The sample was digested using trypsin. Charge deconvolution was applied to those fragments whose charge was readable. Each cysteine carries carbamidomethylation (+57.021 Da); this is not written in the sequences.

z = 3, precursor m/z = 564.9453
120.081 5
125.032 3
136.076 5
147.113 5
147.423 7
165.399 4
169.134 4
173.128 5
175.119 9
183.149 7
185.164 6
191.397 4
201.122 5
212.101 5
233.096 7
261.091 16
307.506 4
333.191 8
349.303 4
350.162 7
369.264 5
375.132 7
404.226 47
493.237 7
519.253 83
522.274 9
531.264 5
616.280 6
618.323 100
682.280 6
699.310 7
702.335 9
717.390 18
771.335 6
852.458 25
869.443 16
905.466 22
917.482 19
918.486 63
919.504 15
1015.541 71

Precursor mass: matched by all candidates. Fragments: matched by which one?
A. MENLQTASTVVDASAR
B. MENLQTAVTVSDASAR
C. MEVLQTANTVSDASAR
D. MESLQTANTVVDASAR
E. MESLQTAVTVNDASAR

It's A: MENLQTASTVVDASAR.

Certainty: very high
Labelled peaks:
ion	m/z
TV-CO internal	173.128
y(1)	175.119
TV internal	201.122
a(2)	233.096
b(2)	261.091
y(3)	333.191
b(3)	375.132
y(4)	404.226
y(5)	519.253
b(5)	616.280
y(6)	618.323
b(6)-H2O	699.310
y(7)	717.390
b(7)-NH3	771.335
y(9)	905.466